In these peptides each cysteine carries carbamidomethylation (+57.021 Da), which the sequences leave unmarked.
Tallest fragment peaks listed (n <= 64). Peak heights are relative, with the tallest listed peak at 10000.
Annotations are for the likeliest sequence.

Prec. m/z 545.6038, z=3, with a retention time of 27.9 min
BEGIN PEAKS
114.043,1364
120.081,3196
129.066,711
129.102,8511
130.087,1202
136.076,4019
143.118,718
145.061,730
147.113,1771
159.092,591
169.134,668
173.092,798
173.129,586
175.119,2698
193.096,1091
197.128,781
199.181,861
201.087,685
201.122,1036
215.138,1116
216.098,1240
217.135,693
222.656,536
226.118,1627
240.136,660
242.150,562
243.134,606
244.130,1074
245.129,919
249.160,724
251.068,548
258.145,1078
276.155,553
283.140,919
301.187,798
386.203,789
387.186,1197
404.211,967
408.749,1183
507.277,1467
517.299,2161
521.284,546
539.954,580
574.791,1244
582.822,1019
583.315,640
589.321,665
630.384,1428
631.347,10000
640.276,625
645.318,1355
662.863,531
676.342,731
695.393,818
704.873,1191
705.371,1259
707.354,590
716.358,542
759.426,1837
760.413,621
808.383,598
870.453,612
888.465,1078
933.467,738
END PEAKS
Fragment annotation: 129.10 is y1-H2O, 130.09 is y1-NH3, 147.11 is y1, 240.14 is b2-H2O, 258.15 is b2, 276.16 is y2, 386.20 is y3-H2O, 387.19 is y3-NH3, 404.21 is y3, 517.30 is y4, 630.38 is y5, 759.43 is y6, 870.45 is y7-H2O, 888.47 is y7
Proposed peptide: EKMDATAEELLQEK
Assignment confidence: 99%
Chemical formula: C68H115N17O27S; Calculated mass: 1633.7869 Da; Precursor mass error: +1.6 ppm; Backbone bonds with an ion: 8 of 13; Neutral mass: 1633.790 Da

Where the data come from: organism=Pocillopora acuta. Sample details: material: whole larvae (pool of 10); time: stage 4 settler. Digestion: trypsin. Fragmentation by HCD; spectra measured on Q Exactive HF.